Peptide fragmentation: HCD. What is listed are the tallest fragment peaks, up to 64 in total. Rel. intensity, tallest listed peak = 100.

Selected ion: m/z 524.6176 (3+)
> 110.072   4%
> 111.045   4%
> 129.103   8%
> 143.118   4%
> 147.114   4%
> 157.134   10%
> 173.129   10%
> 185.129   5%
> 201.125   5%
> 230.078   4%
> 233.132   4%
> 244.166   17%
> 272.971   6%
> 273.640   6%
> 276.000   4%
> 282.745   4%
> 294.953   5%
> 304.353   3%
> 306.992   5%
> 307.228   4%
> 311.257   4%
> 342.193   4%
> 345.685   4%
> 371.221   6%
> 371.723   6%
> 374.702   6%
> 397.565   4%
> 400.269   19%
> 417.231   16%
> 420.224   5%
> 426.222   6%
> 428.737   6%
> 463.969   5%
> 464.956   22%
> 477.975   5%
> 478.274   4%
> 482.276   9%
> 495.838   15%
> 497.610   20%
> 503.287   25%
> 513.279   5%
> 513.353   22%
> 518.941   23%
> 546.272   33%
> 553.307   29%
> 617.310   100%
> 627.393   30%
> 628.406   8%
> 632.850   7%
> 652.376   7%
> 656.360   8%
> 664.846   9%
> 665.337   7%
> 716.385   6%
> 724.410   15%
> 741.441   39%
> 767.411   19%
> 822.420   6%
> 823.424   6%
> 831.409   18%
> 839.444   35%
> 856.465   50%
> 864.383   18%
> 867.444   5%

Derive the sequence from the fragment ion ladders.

Precursor neutral mass is 1570.831 Da (m/z 524.6176, charge state 3+).

y series (read from the C-terminus; start 19.018, water plus a proton):
y1 147.114: +128.096 = K
y2 244.166: +97.052 = P
y3 400.269: +156.103 = R
y4 513.353: +113.084 = L/I
y5 627.393: +114.040 = N
y6 741.441: +114.048 = N
y7 856.465: +115.024 = D
Last y ion to MH+: 715.37 = an open gap

b ladder as read from the N-terminus, with a proton (1.007) as the base:
b? 417.231: +416.224 = an open gap
b? 546.272: +129.041 = E
b? 617.310: +71.038 = A
b? 716.385: +99.075 = V
b? 831.409: +115.024 = D

So far the sequence reads [gap 416.224]EAVDNNLRPK, with masses in place of the unread parts. L is written for L/I.

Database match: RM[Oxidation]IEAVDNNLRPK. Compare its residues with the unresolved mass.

- RM[Oxidation]I: calculated 416.221, observed 416.224
Total: 1570.825 Da calculated, 1570.831 Da from the precursor.

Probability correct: 99%
Annotated peaks: {"147.114": "y1", "244.166": "y2", "400.269": "y3", "513.353": "y4", "627.393": "y5", "741.441": "y6", "371.221": "y6++", "856.465": "y7", "428.737": "y7++", "478.274": "y8++", "417.231": "b3", "546.272": "b4", "273.640": "b4++", "617.310": "b5", "716.385": "b6", "831.409": "b7", "664.846": "b11++", "129.103": "y1-H2O", "724.410": "y6-NH3", "839.444": "y7-NH3", "420.224": "y7-NH3++", "482.276": "b4-CH4SO", "652.376": "b6-CH4SO", "767.411": "b7-CH4SO", "503.287": "precursor-CH4SO+++", "518.941": "precursor-NH3+++", "230.078": "internal DN"}